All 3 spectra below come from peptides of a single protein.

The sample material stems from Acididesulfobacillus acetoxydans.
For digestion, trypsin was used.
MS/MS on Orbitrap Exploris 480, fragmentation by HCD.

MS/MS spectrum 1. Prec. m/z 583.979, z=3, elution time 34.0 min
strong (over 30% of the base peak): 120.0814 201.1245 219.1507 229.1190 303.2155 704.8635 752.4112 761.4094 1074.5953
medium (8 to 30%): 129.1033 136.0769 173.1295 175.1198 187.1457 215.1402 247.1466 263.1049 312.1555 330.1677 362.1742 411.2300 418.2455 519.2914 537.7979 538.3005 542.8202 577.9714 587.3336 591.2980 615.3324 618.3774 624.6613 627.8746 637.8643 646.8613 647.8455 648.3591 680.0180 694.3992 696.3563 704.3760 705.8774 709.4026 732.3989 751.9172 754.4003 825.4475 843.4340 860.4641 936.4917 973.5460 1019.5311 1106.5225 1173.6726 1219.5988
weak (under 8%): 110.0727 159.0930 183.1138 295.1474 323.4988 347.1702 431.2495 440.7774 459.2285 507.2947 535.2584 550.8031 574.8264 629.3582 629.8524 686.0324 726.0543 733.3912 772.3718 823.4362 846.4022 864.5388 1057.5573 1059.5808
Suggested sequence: DLLNLLERSYDDKR, 99%
Ion assignments: 136.0769 (Y immonium), 175.1198 (y1), 201.1245 (a2), 229.1190 (b2), 303.2155 (y2), 418.2455 (y3), 519.2914 (b9-NH3 2+), 577.9714 (precursor-H2O 3+), 591.2980 (y9 2+), 647.8455 (y10 2+), 696.3563 (y11-NH3 2+), 704.8635 (y11 2+), 752.4112 (y12-H2O 2+), 761.4094 (y12 2+)
Another precursor seems to contribute: VFDLTVTLQNVTDRK [z=3] - 247.1466 (b2), 362.1742 (b3), 732.3989 (y6), 860.4641 (y7), 973.5460 (y8), 1074.5953 (y9)

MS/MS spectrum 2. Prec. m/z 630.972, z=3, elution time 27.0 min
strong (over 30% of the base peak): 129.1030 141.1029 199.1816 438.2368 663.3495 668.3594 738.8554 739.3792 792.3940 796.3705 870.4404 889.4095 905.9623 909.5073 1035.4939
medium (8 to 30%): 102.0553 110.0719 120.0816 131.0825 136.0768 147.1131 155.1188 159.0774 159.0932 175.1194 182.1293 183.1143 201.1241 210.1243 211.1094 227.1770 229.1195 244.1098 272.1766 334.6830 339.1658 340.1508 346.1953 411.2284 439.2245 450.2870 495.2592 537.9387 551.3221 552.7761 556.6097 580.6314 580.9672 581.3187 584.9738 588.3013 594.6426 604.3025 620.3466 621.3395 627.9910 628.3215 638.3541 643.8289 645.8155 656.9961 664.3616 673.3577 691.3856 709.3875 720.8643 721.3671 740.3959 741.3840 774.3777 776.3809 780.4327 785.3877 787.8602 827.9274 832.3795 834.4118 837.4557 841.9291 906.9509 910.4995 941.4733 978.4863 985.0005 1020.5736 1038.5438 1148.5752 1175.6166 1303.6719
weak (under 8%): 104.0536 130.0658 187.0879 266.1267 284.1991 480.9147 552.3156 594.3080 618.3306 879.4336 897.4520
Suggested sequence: IWDWWDENGKTRER, 99%
Ion assignments: 102.0553 (E immonium), 159.0932 (W immonium), 175.1194 (y1), 272.1766 (a2), 495.2592 (y8 2+), 552.7761 (y9 2+), 645.8155 (y10 2+), 738.8554 (y11 2+), 787.8602 (y12-NH3 2+), 796.3705 (y12 2+), 889.4095 (y13 2+)
Another precursor seems to contribute: LLGWEPQYAGK [z=2] - 147.1131 (y1), 227.1770 (b2), 284.1991 (b3), 438.2368 (y4), 663.3495 (y6), 792.3940 (y7), 1035.4939 (y9), 1148.5752 (y10)

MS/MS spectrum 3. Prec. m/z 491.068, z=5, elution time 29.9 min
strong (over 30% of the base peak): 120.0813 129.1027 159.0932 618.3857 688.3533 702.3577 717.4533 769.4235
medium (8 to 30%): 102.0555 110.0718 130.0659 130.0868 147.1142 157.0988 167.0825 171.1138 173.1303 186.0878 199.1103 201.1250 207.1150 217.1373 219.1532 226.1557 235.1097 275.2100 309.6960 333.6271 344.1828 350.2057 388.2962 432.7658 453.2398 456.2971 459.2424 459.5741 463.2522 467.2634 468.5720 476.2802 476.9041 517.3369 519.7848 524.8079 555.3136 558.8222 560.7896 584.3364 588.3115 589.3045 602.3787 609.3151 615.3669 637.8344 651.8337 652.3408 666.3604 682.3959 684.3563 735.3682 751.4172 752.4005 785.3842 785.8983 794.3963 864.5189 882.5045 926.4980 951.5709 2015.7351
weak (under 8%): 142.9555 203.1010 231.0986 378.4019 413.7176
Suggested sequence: TPKLDELEHGPWPSFVTEIKK, 99%
Ion assignments: 102.0555 (E immonium), 110.0718 (H immonium), 120.0813 (F immonium), 129.1027 (y1-H2O), 130.0868 (y1-NH3), 147.1142 (y1), 159.0932 (W immonium), 171.1138 (a2), 173.1303 (int. VT-CO), 199.1103 (b2), 201.1250 (int. VT), 207.1150 (int. SF-CO), 226.1557 (int. PK), 231.0986 (int. TE), 235.1097 (int. SF), 275.2100 (y2), 309.6960 (y5 2+), 344.1828 (int. TEI), 350.2057 (y9 3+), 388.2962 (y3), 432.7658 (y7 2+), 468.5720 (b12 3+), 476.2802 (y8 2+), 517.3369 (y4), 524.8079 (y9 2+), 555.3136 (b5), 560.7896 (b10 2+), 609.3151 (b11 2+), 618.3857 (y5), 684.3563 (b6), 702.3577 (b12 2+), 717.4533 (y6), 785.3842 (b14-H2O 2+), 794.3963 (b14 2+), 864.5189 (y7), 926.4980 (b8)

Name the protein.
Sulfite reductase (NADPH) (DEACI_0668, A0A8S0W6P1).

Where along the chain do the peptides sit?
TPKLDELEHGPWPSFVTEIKK (6-26), DLLNLLERSYDDKR (36-49), IWDWWDENGKTRER (338-351).

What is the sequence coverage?
12% of the protein: 49 of 395 residues.